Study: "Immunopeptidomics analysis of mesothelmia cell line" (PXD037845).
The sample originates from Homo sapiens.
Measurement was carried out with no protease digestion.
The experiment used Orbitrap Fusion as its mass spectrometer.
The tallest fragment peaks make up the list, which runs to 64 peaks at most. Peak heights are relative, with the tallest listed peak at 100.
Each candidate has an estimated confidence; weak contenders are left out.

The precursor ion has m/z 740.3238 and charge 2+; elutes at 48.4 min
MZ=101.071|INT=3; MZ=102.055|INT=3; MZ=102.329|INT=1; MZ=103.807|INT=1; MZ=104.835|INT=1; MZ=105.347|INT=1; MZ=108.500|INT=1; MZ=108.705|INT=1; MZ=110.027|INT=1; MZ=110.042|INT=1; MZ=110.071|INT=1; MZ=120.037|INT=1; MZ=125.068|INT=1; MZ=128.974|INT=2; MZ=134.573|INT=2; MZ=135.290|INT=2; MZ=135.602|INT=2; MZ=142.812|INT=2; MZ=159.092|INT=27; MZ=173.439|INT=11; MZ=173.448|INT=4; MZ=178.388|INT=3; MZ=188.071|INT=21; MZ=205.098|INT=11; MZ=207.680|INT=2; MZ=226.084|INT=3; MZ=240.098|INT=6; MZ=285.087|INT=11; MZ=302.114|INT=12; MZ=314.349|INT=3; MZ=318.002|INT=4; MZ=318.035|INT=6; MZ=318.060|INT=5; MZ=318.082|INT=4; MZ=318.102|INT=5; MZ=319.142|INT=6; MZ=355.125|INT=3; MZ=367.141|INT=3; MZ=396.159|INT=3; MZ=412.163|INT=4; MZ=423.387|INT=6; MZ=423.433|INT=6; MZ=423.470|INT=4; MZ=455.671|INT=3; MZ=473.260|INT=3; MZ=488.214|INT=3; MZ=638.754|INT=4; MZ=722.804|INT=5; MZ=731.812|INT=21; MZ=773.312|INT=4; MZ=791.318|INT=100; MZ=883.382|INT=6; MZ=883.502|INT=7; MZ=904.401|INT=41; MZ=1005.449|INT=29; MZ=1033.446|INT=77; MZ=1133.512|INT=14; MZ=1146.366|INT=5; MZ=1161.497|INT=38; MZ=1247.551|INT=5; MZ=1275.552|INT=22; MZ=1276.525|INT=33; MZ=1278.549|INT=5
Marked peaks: 205.10 = y1; 319.14 = y2; 488.21 = b4; 791.32 = b7; 396.16 = b7^2; 904.40 = b8; 1033.45 = b9; 1161.50 = b10; 1275.55 = b11; 302.11 = y2-NH3; 773.31 = b7-H2O; 1005.45 = a9; 1133.51 = a10; 1247.55 = a11; 731.81 = parent-NH3^2; 101.07 = imm. Q; 102.06 = imm. E; 159.09 = imm. W
Sequences that fit:
  SERDTSDLEQNW - confident
PTMs: none; Calculated mass: 1478.6274 Da; Matched intensity: 67%; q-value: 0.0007; Protein: Coiled-coil domain-containing protein 14 (CCDC14, Q49A88); Position in protein: 182-193; Taxon: Homo sapiens; Stretches of unproven order: S1-D4, T5-D7